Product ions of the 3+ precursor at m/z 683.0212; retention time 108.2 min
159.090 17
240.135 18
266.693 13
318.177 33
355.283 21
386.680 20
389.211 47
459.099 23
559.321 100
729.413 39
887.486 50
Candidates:
1. EGVEALEWFVGTGLGLAGGGK (good)
Formula: C93H143N23O29; Theoretical neutral mass: 2046.0422 Da; Precursor mass error: -0.2 ppm; Cleavages seen: 5 of 20; Protein match: Acyl-CoA dehydrogenase/oxidase C-terminal domain-containing protein (SMACR_04369, A0A8S8ZDQ1); Residues: 393-413; Precursor neutral mass: 2046.042 Da; Stretches of unproven order: E1-V10, G11-T12, G13-L14, G15-L16, G18-K21
Assignments:
y4	318.177
y5	389.211
y7	559.321
y9	729.413
y11	887.486
W immonium	159.090

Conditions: The analysed material came from Sordaria macrospora. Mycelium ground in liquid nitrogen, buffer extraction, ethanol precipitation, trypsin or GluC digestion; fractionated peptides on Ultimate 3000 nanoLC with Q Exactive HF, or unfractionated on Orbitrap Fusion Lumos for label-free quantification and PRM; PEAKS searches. The proteins were cleaved with trypsin.